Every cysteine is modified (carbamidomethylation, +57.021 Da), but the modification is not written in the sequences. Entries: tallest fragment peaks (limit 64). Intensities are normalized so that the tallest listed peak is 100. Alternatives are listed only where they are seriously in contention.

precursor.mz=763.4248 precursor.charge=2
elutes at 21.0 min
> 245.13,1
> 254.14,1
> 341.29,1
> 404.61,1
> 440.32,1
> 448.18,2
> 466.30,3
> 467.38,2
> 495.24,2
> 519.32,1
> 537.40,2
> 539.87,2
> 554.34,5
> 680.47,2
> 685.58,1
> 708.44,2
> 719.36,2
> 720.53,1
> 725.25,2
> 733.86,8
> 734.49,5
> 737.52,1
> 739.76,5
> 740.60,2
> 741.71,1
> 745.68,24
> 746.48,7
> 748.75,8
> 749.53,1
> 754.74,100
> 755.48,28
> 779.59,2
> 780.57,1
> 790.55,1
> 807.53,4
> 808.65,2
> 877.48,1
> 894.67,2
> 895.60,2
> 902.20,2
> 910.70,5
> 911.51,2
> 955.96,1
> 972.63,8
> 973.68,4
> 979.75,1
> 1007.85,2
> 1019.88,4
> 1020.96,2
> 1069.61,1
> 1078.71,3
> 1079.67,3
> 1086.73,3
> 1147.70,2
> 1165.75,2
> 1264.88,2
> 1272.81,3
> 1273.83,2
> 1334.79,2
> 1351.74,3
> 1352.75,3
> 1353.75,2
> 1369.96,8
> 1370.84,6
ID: RPSVNPGVSLASVSR (confident)
Mods: none
Elemental formula: C64H112N22O21
Calculated monoisotopic mass: 1524.8372 Da
Mass error: -1.4 ppm
Explained intensity: 53%
Cleavages seen: 9 of 14
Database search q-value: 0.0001
Source protein: Uncharacterized protein (Tb05.1P6.750, Q57ZP8)
Location: 261-275
Protein's organism: Trypanosoma brucei
Ions assigned:
m/z 519.32: y5
m/z 719.36: y7
m/z 972.63: y10
m/z 1086.73: y11
m/z 1272.81: y13
m/z 1369.96: y14
m/z 554.34: b5
m/z 708.44: b7
m/z 807.53: b8
m/z 1078.71: b11
m/z 1165.75: b12
m/z 1352.75: y14-NH3
m/z 537.40: b5-NH3
m/z 680.47: a7
m/z 779.59: a8
m/z 754.74: precursor-H2O++
m/z 720.53: y7 isotope
m/z 808.65: b8 isotope
m/z 973.68: y10 isotope
m/z 1273.83: y13 isotope
m/z 1353.75: y14-NH3 isotope
m/z 1370.84: y14 isotope

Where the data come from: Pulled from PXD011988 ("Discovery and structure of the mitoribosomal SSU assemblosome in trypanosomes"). The sample derives from Trypanosoma brucei brucei TREU927. Digestion enzyme: trypsin. Mass spectrometer used: LTQ Orbitrap Elite. MS2 resolution: low (0.5 m/z tolerance).